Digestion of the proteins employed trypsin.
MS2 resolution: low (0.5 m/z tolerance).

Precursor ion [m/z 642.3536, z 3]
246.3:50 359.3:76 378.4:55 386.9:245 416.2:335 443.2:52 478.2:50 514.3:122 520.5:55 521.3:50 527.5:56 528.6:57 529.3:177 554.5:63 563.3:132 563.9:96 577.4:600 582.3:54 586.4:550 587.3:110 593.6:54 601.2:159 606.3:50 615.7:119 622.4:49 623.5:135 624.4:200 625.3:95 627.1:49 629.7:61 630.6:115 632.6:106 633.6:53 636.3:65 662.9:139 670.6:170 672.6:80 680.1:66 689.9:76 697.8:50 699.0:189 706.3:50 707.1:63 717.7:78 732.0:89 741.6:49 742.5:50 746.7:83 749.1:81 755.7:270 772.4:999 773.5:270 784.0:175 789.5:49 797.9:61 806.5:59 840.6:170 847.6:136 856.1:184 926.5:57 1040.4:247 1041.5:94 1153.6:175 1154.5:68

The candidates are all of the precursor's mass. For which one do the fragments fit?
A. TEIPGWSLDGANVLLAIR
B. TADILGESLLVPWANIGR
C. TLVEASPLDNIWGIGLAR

Option C, TLVEASPLDNIWGIGLAR. For the b and y ions, the match counts are 8 for A, 2 for B and 18 for C.

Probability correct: 0.99
Interpreted peaks:
- y_2, 246.3
- y_3, 359.3
- y_4, 416.2
- y_5, 529.3
- y_6, 586.4
- y_7, 772.4
- y_7++, 386.9
- y_12++, 662.9
- y_13++, 706.3
- y_15++, 806.5
- y_16++, 856.1
- b_4, 443.2
- b_5, 514.3
- b_6, 601.2
- b_9, 926.5
- b_10, 1040.4
- b_11, 1153.6
- b_11++, 577.4
- b_12++, 670.6
- b_13++, 699.0
- b_14++, 755.7
- b_15++, 784.0
- b_16++, 840.6
- b_13-H2O++, 689.9
- b_14-H2O++, 746.7
- y_6 isotope, 587.3
- y_7 isotope, 773.5
- b_10 isotope, 1041.5
- b_11 isotope, 1154.5